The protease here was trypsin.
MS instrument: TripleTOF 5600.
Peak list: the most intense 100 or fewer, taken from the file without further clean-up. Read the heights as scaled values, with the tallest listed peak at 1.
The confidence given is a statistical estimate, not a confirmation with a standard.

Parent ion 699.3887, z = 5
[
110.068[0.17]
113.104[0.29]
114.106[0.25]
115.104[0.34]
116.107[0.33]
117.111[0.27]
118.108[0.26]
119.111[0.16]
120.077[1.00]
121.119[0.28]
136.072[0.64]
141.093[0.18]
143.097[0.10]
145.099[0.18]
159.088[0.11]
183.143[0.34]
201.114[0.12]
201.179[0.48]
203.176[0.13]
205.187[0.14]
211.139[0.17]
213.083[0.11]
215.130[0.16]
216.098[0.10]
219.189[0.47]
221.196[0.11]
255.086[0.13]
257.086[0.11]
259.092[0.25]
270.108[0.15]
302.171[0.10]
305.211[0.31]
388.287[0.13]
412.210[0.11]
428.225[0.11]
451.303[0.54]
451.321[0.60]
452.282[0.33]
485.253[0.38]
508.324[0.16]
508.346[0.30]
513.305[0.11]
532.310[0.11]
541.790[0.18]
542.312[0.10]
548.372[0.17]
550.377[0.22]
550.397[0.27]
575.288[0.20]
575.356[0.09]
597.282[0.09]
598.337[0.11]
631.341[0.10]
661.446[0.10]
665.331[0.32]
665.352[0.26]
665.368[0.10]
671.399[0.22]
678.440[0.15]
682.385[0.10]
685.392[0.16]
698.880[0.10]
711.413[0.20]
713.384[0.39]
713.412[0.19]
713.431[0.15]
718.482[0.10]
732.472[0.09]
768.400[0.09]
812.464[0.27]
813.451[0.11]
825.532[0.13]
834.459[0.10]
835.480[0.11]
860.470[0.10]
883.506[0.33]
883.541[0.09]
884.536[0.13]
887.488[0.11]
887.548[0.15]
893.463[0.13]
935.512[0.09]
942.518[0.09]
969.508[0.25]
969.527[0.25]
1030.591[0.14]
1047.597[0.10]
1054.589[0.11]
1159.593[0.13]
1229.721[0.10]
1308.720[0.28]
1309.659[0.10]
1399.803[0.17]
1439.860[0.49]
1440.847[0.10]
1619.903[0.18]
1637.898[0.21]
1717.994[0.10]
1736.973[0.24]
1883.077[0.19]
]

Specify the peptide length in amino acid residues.
Number of residues: 23.

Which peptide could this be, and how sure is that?
[+304.2054]-SASDPNK[+304.2054]IESVFPLPISNYFQVK[+304.2054], 99%

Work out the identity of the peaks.
113.104 = reporter ion, 114.106 = reporter ion, 115.104 = reporter ion, 116.107 = reporter ion, 117.111 = reporter ion, 118.108 = reporter ion, 119.111 = reporter ion, 121.119 = reporter ion, 305.211 = tag ion, 451.321 = y1, 532.310 = b3-H2O, 550.377 = y2, 665.331 = b4, 678.440 = y3, 711.413 = b8++, 860.470 = b11-NH3++, 942.518 = b12++, 1047.597 = b14++, 1308.720 = b7, 1399.803 = y9, 1619.903 = b10-H2O, 1637.898 = b10, 1736.973 = b11
Likely also present: [+304.2054]-FFNVAFETYYGK[+304.2054] (3+, m/z 698.70): 671.399 = y3, 812.464 = b4, 834.459 = y4, 935.512 = y5